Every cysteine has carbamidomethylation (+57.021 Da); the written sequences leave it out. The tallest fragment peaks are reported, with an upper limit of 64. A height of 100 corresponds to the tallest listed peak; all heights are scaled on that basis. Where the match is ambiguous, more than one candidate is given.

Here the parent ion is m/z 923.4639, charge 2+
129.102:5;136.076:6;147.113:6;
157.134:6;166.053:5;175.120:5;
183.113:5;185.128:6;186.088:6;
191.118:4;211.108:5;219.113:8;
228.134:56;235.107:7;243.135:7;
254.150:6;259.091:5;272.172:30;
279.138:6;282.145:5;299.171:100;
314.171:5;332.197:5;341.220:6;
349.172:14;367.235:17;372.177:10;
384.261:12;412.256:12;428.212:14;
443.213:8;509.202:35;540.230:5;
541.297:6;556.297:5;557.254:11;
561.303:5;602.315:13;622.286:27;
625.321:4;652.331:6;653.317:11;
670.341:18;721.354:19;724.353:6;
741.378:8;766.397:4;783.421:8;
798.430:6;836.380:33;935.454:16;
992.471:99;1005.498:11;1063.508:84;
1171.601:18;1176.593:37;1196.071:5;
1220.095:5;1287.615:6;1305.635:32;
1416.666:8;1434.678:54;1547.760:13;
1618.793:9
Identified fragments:
* 147.113 = y1
* 349.172 = y3
* 509.202 = y4
* 622.286 = y5
* 721.354 = y6
* 836.380 = y7
* 935.454 = y8
* 992.471 = y9
* 1063.508 = y10
* 1176.593 = y11
* 1305.635 = y12
* 653.317 = y12++
* 1434.678 = y13
* 1547.760 = y14
* 1618.793 = y15
* 228.134 = b2
* 299.171 = b3
* 412.256 = b4
* 541.297 = b5
* 670.341 = b6
* 783.421 = b7
* 129.102 = y1-H2O
* 1287.615 = y12-H2O
* 1416.666 = y13-H2O
* 211.108 = b2-NH3
* 282.145 = b3-NH3
* 652.331 = b6-H2O
* 766.397 = b7-NH3
* 384.261 = a4
* 157.134 = int AI-CO
* 185.128 = int AI
* 186.088 = int NA
* 243.135 = int IE
* 259.091 = int EE
* 314.171 = int AIE
* 341.220 = int LAGV
* 372.177 = int IEE
* 428.212 = int NAIE
* 443.213 = int AIEE
Possible identities:
#1 LNAIEELAGVDVLCSDK | 0.99
Error: -3.1 ppm; Backbone bonds with an ion: 14 of 16; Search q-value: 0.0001; Observed mass: 1844.913 Da; Residues whose order the peaks leave open: L1-N2, S15-D16

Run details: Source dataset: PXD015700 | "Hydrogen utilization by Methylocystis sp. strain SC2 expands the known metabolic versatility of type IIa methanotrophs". The sample derives from Methylocystis hydrogenophila. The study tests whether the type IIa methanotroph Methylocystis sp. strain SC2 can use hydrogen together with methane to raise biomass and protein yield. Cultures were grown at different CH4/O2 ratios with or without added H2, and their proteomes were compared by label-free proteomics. Sample details: strain: SC2; material: cells. Protease used: trypsin. For these measurements the instrument was Q Exactive.